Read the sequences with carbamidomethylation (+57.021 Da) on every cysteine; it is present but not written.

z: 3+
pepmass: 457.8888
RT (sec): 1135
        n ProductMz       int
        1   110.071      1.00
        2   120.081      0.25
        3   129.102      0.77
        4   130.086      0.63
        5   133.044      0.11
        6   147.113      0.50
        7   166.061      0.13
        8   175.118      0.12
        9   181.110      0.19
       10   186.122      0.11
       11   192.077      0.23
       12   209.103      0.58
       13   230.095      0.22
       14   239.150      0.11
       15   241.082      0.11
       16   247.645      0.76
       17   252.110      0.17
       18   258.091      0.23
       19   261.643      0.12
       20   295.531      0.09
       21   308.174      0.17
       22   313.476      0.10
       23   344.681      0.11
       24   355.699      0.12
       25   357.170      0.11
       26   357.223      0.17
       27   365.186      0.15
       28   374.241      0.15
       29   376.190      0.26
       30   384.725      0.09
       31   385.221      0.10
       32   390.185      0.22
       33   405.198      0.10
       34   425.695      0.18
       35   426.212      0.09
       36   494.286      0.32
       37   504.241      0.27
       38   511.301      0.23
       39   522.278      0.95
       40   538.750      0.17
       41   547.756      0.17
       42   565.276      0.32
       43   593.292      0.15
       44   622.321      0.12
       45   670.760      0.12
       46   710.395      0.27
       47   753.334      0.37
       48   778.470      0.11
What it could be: {"VREHPCVESMK": 0.99}
PTMs: only the fixed ones
Cleavages seen: 7 of 10
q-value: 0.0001
Organism: Homo sapiens
Residues whose order the peaks leave open: V1-E3, V7-E8
Marked peaks: imm. H at 110.071, b2-NH3²⁺ at 120.081, y1-H2O at 129.102, y1-NH3 at 130.086, imm. C(cam) at 133.044, y1 at 147.113, int. PC-CO at 230.095, b2-NH3 at 239.150, int. PC at 258.091, b4²⁺ at 261.643, a3 at 357.223, y3 at 365.186, b3 at 385.221, b6²⁺ at 390.185, y7²⁺ at 425.695, a4 at 494.286, b8²⁺ at 504.241, b4 at 522.278, b9-H2O²⁺ at 538.750, b9²⁺ at 547.756, y5 at 593.292, y6 at 753.334
Probably co-isolated: AHVQEVAQHNLK (3+, m/z 458.58): b2 at 209.103, b3 at 308.174, y3 at 374.241, y4 at 511.301, b5 at 565.276, y6 at 710.395

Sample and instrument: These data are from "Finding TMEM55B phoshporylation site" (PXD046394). The material is from Homo sapiens. Experimental condition: strain: U2OS; material: cells; genotype: TMEM55B wild type-GFP expression (adenovirus); extract: GFP pull-down, gel band, chymotrypsin digest. The fragmentation method was HCD, and the measurements were made on Orbitrap Fusion Lumos.